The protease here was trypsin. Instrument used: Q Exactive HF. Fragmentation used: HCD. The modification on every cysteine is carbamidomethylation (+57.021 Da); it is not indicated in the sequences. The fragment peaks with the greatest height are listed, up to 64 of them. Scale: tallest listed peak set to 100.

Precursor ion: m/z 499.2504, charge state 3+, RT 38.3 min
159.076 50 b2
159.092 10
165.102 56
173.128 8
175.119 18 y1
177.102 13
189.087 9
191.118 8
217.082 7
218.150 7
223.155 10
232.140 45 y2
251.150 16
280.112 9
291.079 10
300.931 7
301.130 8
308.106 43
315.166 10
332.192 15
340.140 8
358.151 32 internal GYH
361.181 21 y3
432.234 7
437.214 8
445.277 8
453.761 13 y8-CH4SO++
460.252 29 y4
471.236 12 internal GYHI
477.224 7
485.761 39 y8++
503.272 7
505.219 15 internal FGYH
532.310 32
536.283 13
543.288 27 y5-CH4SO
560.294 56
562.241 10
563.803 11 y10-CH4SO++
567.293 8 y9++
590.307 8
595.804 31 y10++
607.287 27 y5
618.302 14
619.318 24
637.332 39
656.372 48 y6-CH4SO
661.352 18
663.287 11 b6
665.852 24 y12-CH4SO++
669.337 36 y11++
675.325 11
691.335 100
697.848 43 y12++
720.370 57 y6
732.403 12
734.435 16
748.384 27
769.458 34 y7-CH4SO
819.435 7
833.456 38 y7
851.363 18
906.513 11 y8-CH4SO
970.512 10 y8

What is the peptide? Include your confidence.
#1 TGFGYHILM(ox)VEGR: firm, 99%
Likely co-fragmented peptide: FCMGAAWR, 2+, precursor 499.72. Ions: b2 308.106, y3 432.234, y4 503.272, y5 560.294, y6 691.335, y7 851.363